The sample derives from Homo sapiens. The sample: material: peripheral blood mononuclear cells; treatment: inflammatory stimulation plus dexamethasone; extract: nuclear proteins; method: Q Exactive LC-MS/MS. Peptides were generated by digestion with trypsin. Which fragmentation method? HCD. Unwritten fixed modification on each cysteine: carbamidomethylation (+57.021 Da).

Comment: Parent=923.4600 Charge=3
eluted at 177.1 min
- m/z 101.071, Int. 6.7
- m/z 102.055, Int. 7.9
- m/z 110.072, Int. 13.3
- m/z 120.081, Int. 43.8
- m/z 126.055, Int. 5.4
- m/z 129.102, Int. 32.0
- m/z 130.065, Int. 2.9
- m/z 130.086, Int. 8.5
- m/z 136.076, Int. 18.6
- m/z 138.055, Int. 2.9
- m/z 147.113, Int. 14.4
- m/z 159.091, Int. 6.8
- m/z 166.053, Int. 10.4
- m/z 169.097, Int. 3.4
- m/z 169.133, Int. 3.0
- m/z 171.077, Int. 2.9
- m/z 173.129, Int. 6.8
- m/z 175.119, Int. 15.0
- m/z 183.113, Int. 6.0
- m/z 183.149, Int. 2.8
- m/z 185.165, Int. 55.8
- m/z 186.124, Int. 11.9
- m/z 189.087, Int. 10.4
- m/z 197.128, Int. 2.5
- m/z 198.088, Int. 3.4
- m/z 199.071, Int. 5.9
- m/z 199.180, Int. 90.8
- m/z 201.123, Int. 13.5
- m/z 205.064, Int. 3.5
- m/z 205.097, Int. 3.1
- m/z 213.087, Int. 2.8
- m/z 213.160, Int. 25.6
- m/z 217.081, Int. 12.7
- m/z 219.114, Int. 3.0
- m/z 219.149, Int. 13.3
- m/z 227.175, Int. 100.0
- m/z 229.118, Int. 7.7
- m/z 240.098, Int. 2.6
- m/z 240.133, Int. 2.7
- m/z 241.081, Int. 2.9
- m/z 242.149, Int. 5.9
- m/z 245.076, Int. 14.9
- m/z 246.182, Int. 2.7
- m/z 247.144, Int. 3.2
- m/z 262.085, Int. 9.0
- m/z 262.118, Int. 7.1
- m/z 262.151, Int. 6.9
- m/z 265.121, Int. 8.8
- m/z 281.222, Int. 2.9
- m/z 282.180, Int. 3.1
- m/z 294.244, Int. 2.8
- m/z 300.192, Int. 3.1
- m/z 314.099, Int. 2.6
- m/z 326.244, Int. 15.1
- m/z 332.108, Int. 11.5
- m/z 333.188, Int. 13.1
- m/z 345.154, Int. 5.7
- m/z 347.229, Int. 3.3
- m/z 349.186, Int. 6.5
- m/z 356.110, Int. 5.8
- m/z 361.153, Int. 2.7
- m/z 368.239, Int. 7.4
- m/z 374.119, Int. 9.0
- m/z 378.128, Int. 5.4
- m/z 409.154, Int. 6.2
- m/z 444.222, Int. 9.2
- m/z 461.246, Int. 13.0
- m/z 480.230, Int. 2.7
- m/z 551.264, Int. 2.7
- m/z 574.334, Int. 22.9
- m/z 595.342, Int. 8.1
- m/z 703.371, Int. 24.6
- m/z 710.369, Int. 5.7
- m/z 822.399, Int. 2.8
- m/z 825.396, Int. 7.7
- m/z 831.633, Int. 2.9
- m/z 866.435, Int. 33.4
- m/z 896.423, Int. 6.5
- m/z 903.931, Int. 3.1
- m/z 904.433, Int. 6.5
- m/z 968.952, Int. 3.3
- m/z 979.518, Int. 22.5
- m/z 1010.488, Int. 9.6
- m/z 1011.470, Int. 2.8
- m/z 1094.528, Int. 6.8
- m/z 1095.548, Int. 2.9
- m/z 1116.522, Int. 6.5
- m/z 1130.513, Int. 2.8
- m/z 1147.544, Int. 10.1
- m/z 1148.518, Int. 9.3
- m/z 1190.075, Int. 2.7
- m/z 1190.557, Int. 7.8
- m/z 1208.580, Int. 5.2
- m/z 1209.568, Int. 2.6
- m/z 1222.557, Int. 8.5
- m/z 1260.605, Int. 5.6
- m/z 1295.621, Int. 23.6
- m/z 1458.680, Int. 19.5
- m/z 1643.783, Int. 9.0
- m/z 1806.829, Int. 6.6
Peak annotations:
y1 175.119
y2 262.151
y3 333.188
y4 461.246
y5 574.334
y6 703.371
y7 866.435
y8 979.518
y10 1208.580
y11 1295.621
y12 1458.680
y14 1643.783
y14²⁺ 822.399
y15²⁺ 903.931
y20²⁺ 1148.518
b2 227.175
b3 326.244
y4-NH3 444.222
y20-CH4SO²⁺ 1116.522
a2 199.180
LV-CO internal 185.165
GK internal 186.124
VE-CO internal 201.123
GM(ox) internal 205.064
FG internal 205.097
LV internal 213.160
VF-CO internal 219.149
VE internal 229.118
LQ internal 242.149
VF internal 247.144
GGM(ox) internal 262.085
FGG internal 262.118
YGK internal 349.186
GGM(ox)V internal 361.153
FGGM(ox) internal 409.154
Imm-Q 101.071
Imm-E 102.055
Imm-F 120.081
Imm-Y 136.076
y15²⁺ iso1 904.433
Sequence: LLVFGGM(ox)VEYGKYSNDLYELQASR, 0.99
Monoisotopic mass: 2767.3527 Da
Error: +2.0 ppm
Explained intensity: 66%
Bonds covered: 16 of 23
Order taken from the database: G5-E9, G11-K12, N15-D16